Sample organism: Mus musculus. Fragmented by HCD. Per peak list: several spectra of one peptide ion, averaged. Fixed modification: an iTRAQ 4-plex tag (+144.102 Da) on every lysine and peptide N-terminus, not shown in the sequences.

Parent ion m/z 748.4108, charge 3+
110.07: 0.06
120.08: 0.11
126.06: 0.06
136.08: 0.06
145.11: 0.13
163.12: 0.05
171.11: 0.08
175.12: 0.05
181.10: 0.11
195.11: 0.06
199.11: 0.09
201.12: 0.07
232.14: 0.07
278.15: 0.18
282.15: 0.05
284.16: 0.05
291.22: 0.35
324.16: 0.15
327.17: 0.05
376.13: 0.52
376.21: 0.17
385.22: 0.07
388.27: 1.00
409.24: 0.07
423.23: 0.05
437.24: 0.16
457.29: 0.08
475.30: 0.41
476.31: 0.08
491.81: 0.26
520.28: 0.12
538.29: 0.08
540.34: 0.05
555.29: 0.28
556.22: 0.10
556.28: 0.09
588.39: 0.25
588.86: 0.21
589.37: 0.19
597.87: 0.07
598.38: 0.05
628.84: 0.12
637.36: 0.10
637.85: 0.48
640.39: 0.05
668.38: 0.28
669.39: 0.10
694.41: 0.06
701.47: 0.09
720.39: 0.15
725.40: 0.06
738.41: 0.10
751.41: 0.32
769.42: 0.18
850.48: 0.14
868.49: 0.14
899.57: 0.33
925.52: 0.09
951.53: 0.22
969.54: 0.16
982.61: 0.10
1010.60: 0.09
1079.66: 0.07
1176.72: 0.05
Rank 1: SPPEITVTPPT[+79.9663]PTLLSPK (very high, 98%)
Modified residues: phosphorylation on T11
Formula: C94[13C]6H168N21[15N]2O32P
Matched intensity: 79%
Order not fixed by the main ion series: P2-E4, P9-T11, P12-T13
Peaks accounted for:
  291.22 y1
  388.27 y2
  475.30 y3
  588.39 y4
  701.47 y5
  899.57 y7
  637.85 y10 2+
  232.14 b1
  555.29 b4
  668.38 b5
  769.42 b6
  868.49 b7
  969.54 b8
  457.29 y3-H2O
  982.61 y8-H3PO4
  491.81 y8-H3PO4 2+
  1079.66 y9-H3PO4
  540.34 y9-H3PO4 2+
  1176.72 y10-H3PO4
  588.86 y10-H3PO4 2+
  628.84 y10-H2O 2+
  751.41 b6-H2O
  850.48 b7-H2O
  951.53 b8-H2O
  640.39 a5
  171.11 int. TP-CO
  181.10 int. TP-H2O
  195.11 int. PP
  199.11 int. TP
  201.12 int. TV
  324.16 int. PPE
  376.13 int. PPT[+79.9663]
  437.24 int. PPEI
  538.29 int. PPEIT
  637.36 int. PPEITV
  145.11 whole tag
  476.31 y3 isotope
  556.28 b4 isotope
  589.37 y10-H3PO4 2+ isotope
  669.39 b5 isotope